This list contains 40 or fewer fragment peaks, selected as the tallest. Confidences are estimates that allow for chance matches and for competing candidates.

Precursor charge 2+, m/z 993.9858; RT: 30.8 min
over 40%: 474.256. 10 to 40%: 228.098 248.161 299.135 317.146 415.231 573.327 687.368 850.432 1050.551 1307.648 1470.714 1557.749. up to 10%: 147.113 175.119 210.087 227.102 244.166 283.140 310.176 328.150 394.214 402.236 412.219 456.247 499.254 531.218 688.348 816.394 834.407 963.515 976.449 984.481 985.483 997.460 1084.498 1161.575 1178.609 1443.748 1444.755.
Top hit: GSTALSYEQSLYNVPETK [99%]
Modifications: none
Monoisotopic mass: 1985.9582 Da
Error: -0.6 ppm
Explained intensity: 75%
Neutral mass: 1985.957 Da
Peptide ends: one end was not made by the enzyme
Order taken from the database: G1-A4, P15-E16
Peaks accounted for: 474.256 is y_4, 248.161 is y_2, 299.135 is b_4-H2O, 1557.749 is y_13, 850.432 is y_7, 1050.551 is y_9, 1307.648 is y_11, 317.146 is b_4, 687.368 is y_6, 1470.714 is y_12, 228.098 is b_3-H2O, 573.327 is y_5, 1178.609 is y_10, 963.515 is y_8, 147.113 is y_1, 227.102 is int(PE), 456.247 is y_4-H2O, 328.150 is int(PET), 985.483 is prec-NH3++, 1161.575 is y_10-NH3, 412.219 is b_5-H2O, 499.254 is b_6-H2O

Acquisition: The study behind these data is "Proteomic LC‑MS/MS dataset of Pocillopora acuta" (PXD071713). Taxonomy: Pocillopora acuta. Sample conditions: material: whole larvae (pool of 10); time: planula larva. Enzyme used for proteolysis: trypsin. Instrument: Q Exactive HF, HCD.